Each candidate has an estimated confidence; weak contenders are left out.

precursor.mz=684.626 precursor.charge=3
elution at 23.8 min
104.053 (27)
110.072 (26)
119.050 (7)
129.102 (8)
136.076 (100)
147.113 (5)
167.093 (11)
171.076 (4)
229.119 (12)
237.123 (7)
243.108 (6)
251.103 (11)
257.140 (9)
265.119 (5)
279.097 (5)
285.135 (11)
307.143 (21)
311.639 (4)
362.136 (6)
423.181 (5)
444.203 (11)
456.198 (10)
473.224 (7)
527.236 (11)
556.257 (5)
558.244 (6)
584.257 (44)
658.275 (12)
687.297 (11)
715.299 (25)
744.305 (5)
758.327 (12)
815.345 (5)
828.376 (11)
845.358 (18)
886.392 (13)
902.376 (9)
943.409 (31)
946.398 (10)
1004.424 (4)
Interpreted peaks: y1 +K (147.113), y2 +C[Carbamidomethyl] (307.143), y3 +H (444.203), y4 +N (558.244), y5 +E (687.297), y6 +A (758.327), y7 +S (845.358), y7^2+ (423.181), y8 +T (946.398), b3 +[Carbamidomethyl]-HFN (456.198), b4 +Q (584.257), b5 +M (715.299), b6 +L (828.376), b7 +D (943.409), y1-18 (129.102), a1 (167.093), internal LD (229.119), internal YT-28 (237.123), internal NQ (243.108), internal DY-28 (251.103), internal YT (265.119), internal DY (279.097), immonium M (104.053), immonium H (110.072), immonium Y (136.076)
Candidate: [Carbamidomethyl]-HFNQMLDYTSAENHC[Carbamidomethyl]K
Certainty: 0.40
Competing matches: H[Carbamidomethyl]FNQMLDYTSAENHC[Carbamidomethyl]K (0.25)
The site of the modification is ambiguous.

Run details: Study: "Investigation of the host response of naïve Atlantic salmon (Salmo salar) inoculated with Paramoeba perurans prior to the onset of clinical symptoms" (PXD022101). The sample derives from Salmo salar. The proteins had been digested by trypsin. Tandem mass spectra were obtained on Q Exactive by means of HCD fragmentation.